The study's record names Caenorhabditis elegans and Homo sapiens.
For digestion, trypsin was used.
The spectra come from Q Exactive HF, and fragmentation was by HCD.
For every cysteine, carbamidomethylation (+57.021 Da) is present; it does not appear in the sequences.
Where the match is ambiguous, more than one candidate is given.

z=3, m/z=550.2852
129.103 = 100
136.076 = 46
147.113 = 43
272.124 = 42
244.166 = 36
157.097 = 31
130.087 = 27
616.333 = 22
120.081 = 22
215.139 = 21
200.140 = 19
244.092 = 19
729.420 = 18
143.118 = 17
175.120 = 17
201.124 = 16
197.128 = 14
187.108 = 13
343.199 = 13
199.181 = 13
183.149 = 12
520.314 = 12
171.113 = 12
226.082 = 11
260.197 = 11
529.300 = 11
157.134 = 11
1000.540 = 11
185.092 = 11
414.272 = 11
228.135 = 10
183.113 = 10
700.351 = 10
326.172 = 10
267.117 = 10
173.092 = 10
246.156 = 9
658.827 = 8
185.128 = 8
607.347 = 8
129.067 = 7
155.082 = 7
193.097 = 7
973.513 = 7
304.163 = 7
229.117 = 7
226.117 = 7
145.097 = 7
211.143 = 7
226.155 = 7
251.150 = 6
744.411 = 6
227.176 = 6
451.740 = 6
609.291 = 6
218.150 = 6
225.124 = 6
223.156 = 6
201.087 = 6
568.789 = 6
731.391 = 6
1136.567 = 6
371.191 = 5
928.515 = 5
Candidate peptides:
* GVENIYTQHSPYLK: 99%
Modifications: none
Chemical formula: C75H113N19O23
Monoisotopic mass: 1647.8257 Da
Order not shown by the fragments: G1-V2, E3-I5, T7-Q8, P11-Y12
Annotated peaks: a2 (129.103), y1-NH3 (130.087), immonium Y (136.076), y1 (147.113), b2 (157.097), y2 (260.197), y4 (520.314), y9²⁺ (568.789), y5 (607.347), y10-H2O²⁺ (616.333), y6 (744.411), y8 (973.513), y9 (1136.567)